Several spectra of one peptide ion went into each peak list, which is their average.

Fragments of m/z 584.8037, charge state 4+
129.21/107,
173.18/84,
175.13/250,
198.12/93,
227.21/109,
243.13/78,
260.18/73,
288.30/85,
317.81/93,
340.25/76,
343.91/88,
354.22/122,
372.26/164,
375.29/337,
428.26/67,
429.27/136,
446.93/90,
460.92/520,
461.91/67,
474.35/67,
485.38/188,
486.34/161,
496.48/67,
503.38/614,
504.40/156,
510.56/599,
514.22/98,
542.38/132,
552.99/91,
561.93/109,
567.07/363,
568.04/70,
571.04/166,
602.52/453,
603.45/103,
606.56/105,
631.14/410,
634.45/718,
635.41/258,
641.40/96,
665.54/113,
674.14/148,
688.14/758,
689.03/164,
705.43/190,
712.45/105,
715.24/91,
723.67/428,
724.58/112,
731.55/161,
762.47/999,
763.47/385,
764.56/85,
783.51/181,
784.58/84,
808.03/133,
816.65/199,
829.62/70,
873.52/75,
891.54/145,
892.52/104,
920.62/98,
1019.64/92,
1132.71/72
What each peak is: [(175.13, "y1"), (288.30, "y2"), (317.81, "y5^2+"), (354.22, "b3-18"), (372.26, "b3"), (375.29, "y3"), (429.27, "b4"), (460.92, "b9^2+"), (485.38, "y4-18"), (503.38, "y4"), (504.40, "y4 13C"), (510.56, "b10^2+"), (542.38, "b5"), (567.07, "b11^2+"), (602.52, "b12^2+"), (631.14, "b13^2+"), (634.45, "y5"), (635.41, "y5 13C"), (641.40, "b6"), (688.14, "b14^2+"), (705.43, "y6"), (712.45, "b7"), (723.67, "b15^2+"), (762.47, "y7"), (763.47, "y7 13C"), (783.51, "b8"), (784.58, "b8 13C"), (816.65, "b17^2+"), (873.52, "y8-18"), (891.54, "y8"), (892.52, "y8 13C"), (920.62, "b9"), (1019.64, "b10"), (1132.71, "b11")]
Leading candidate: SFHGLVAAHVLAGNAEGAMQSLR - firm
Modifications: none
Monoisotopic mass: 2335.1855 Da
Matched intensity: 76%
Residues the ladder does not order: S1-H3

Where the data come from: Taxonomy: Zea mays. The technique used to fragment the peptides was HCD. Fragment masses are of low resolution, good to about 0.5 m/z.